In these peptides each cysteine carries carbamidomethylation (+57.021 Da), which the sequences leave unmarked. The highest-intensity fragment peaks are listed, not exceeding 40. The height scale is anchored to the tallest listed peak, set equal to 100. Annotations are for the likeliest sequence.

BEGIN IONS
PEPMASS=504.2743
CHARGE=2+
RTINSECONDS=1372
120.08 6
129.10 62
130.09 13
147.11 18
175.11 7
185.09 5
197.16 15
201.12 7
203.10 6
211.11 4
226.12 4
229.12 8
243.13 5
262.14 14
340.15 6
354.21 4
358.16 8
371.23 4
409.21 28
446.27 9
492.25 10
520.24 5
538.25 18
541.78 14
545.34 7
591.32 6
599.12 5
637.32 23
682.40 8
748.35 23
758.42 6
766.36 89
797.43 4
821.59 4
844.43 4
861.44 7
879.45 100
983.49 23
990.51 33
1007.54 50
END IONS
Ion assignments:
immonium F: 120.08
y1-H2O: 129.10
y1-NH3: 130.09
y1: 147.11
internal-EV-CO: 201.12
internal-EV-H2O: 211.11
internal-EV: 229.12
internal-IE: 243.13
y2: 262.14
internal-EVE-H2O: 340.15
internal-EVE: 358.16
b3: 371.23
y3: 409.21
y4-H2O: 520.24
y4: 538.25
y5: 637.32
y6-H2O: 748.35
y6: 766.36
b7: 861.44
y7: 879.45
parent: 1007.54
Leading candidate: KIEVEFDK (confidence 99%)
Modified residues: none
Elemental formula: C46H74N10O15
Calculated mass: 1006.5335 Da
Backbone bonds with an ion: 7 of 7
Neutral mass: 1006.534 Da
Residues whose order the peaks leave open: none
Probable co-eluting peptide: TTEVVGEDHVTGIR, 3+, precursor 504.93. Ions: b2 203.10, y4 446.27, y5 545.34, y6 682.40, y7 797.43, y9 983.49

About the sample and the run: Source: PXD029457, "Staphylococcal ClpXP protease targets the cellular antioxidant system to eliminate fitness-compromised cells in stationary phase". The sample derives from Staphylococcus aureus. The peptides result from digestion with trypsin. Acquired on Orbitrap Fusion Lumos.